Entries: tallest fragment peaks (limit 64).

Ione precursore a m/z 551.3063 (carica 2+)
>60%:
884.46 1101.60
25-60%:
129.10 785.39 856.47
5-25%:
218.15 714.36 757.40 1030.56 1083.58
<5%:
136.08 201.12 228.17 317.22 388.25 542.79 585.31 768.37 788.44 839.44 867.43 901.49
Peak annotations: y2 +KA = 218.15; y3 +V = 317.22; y4 +A = 388.25; b4 = 585.31; b5 +E = 714.36; b6 +A = 785.39; b7 +V = 884.46; y2-NH3 = 201.12; b6-NH3 = 768.37; b7-NH3 = 867.43; a6 = 757.40; a7 = 856.47; parent-NH3(2+) = 542.79; parent = 1101.60; VK internal = 228.17
Interpretation: RLWEEAVKA, probability 0.99
Modifications: none | Elemental formula: C50H80N14O14 | Calculated monoisotopic mass: 1100.5978 Da | From protein: Vascular endothelial zinc finger 1 (VEZF1, Q14119)

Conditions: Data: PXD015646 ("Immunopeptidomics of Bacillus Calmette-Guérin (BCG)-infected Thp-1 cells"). Conditions of this sample: organism: Homo sapiens infected with Mycobacterium bovis BCG; strain: THP-1; material: macrophage-like cells (PMA-differentiated); treatment: infection with BCG-GFP; extract: HLA class I-bound peptides (W6/32 immunoprecipitation); fraction: pooled odd HPLC fractions. No protease digestion was performed before the peptides were measured. The data come from Orbitrap Fusion Lumos.